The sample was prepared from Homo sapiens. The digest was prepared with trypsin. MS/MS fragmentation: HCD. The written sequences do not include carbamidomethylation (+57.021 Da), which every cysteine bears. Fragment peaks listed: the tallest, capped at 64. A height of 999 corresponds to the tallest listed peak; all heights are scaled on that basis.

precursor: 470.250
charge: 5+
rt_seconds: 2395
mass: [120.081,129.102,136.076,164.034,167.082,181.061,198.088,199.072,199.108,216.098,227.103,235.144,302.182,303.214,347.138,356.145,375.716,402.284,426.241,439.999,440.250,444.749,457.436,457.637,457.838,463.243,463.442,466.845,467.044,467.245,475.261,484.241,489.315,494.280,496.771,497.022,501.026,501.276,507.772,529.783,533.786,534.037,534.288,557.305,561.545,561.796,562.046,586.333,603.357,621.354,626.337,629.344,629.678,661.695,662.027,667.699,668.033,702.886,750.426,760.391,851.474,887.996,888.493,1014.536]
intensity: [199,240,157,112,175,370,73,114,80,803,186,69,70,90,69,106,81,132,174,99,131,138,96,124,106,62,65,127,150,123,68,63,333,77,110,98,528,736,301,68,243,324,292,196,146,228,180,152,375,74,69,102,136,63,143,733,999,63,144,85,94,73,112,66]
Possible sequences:
* SQMPEEKLYKVYTFNSVRK | 99%
Chemical formula: C106H167N27O31S; Share of listed intensity explained: 55%; Cleavages seen: 13 of 18; From protein: Plasma membrane calcium-transporting ATPase 2 (ATP2B2, Q01814); Organism: Homo sapiens; Neutral mass: 2346.214 Da; Order taken from the database: S1-Q2, P4-E5, E6-L8, R18-K19
Labelled peaks:
  120.08 imm F
  129.10 y1-H2O
  136.08 imm Y
  198.09 b2-H2O
  199.07 b2-NH3
  216.10 b2
  302.18 y5++
  303.21 y2
  347.14 b3
  356.15 internal PEE
  375.72 y6++
  402.28 y3
  426.24 y7++
  466.85 precursor-NH3^5
  467.04 precursor-NH3^5 isotope
  467.25 precursor-NH3^5 2nd isotope
  484.24 internal PEEK
  489.32 y4
  507.77 y8++
  557.31 y9++
  586.33 y5-NH3
  603.36 y5
  621.35 y10++
  667.70 y16+++
  668.03 y16+++ isotope
  702.89 y11++
  750.43 y6
  760.39 internal PEEKLY
  851.47 y7
  888.00 y14++
  888.49 y14++ isotope
  1014.54 y8